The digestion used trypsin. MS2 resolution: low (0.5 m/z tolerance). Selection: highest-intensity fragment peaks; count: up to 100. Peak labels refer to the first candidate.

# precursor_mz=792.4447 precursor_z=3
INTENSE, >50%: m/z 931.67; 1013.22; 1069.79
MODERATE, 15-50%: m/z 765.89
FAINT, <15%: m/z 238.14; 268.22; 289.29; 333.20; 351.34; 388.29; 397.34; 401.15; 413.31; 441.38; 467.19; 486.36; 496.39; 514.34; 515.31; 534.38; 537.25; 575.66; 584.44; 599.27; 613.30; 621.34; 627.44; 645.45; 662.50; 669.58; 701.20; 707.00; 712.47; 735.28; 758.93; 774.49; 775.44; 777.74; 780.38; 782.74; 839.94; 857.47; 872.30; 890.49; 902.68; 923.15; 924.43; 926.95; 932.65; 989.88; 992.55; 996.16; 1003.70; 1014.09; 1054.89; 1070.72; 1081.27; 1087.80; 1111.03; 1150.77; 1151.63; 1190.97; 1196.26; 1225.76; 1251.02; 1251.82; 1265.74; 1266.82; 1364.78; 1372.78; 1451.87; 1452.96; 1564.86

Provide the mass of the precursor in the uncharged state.
The value is 2374.312 Da, the product of (m/z − 1.00728) and 3.

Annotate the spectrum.
534.38: y(4); 662.50: y(5) +Q; 890.49: y(7) +DL; 1003.70: y(8) +L; 1150.77: y(9) +F; 1265.74: y(10) +D; 1364.78: y(11) +V; 1451.87: y(12) +S; 1564.86: y(13) +L; 931.67: y(16)^2 +PSL; 1013.22: y(17)^2 +Y; 1069.79: y(18)^2 +L; 238.14: b(2) +TK[Label:13C(6)15N(2)]; 351.34: b(3) +L; 514.34: b(4) +Y; 1225.76: b(11); 1372.78: b(12) +F; 857.47: b(15)^2 +LDL; 1054.89: b(18)^2 +QHE; 645.45: y(5)-17; 515.31: b(4) isotope; 1151.63: y(9) isotope; 1266.82: y(10) isotope; 1452.96: y(12) isotope

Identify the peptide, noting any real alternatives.
TK[Label:13C(6)15N(2)]LYPSLLSVDFLDLQHELK[Label:13C(6)15N(2)]
Confidence: 99%

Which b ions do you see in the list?
b2, b3, b4, b11, b12, b15 and b18.

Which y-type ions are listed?
y4, y5, y7, y8, y9, y10, y11, y12, y13, y16, y17 and y18.